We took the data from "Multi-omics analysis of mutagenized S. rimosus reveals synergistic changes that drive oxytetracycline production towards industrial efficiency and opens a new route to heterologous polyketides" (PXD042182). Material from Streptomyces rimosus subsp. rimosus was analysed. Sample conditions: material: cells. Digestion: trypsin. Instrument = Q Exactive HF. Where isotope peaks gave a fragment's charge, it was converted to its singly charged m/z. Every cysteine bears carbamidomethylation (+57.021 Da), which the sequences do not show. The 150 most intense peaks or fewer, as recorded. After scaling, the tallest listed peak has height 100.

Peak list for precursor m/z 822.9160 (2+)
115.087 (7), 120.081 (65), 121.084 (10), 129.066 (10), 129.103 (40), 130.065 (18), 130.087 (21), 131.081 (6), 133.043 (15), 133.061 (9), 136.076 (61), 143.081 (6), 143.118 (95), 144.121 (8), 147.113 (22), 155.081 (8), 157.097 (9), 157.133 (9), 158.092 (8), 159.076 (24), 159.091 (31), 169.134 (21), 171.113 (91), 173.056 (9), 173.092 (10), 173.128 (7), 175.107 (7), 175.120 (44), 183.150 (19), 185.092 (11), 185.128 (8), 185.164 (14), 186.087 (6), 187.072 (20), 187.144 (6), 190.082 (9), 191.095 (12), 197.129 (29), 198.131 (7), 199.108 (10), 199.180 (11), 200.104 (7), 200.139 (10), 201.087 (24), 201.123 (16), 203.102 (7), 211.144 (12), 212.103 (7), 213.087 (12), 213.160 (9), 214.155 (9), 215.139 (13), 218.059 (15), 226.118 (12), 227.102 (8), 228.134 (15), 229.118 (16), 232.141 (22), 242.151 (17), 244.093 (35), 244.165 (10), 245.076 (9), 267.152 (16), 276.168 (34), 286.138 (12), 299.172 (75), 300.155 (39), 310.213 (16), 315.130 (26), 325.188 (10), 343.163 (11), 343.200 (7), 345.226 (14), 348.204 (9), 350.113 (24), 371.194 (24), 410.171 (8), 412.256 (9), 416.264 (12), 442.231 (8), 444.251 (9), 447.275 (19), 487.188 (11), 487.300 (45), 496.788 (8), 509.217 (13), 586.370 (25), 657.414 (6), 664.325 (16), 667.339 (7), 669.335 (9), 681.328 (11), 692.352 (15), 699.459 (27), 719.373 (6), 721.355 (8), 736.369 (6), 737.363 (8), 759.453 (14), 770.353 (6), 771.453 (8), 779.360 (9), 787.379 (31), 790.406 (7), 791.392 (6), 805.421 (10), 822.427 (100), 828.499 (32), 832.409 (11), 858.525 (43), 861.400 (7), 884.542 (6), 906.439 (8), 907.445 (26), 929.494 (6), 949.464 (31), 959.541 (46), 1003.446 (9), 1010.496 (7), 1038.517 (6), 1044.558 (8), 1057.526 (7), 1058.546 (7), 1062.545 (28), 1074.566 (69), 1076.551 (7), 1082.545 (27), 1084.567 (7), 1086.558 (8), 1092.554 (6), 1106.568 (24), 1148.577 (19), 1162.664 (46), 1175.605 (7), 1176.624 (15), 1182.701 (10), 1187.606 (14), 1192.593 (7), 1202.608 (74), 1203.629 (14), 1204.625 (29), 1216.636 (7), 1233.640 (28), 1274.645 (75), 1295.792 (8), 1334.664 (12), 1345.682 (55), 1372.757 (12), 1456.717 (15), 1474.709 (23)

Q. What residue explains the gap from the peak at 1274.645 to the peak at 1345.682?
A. Taking the difference yields 71.037, in agreement with alanine (A), residue mass 71.037.

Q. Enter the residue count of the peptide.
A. It has 16 residues.

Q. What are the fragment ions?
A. 175.12 y1 | 232.14 y2 | 345.23 y3 | 416.26 y4 | 487.30 y5 | 586.37 y6 | 699.46 y7 | 828.50 y8 | 959.54 y9 | 1074.57 y10 | 1274.65 y12 | 1345.68 y13 | 171.11 b2 | 300.16 b3 | 371.19 b4 | 442.23 b5 | 158.09 y1-NH3 | 1456.72 y14-H2O | 143.12 a2 | 343.20 a4 | 242.15 internal VAA | 144.12 a2+i

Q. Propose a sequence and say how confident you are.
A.
* AVEAAEDMELVAALGR (prob. 99%)

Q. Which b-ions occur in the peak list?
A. b2, b3, b4 and b5.

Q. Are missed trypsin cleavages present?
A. No.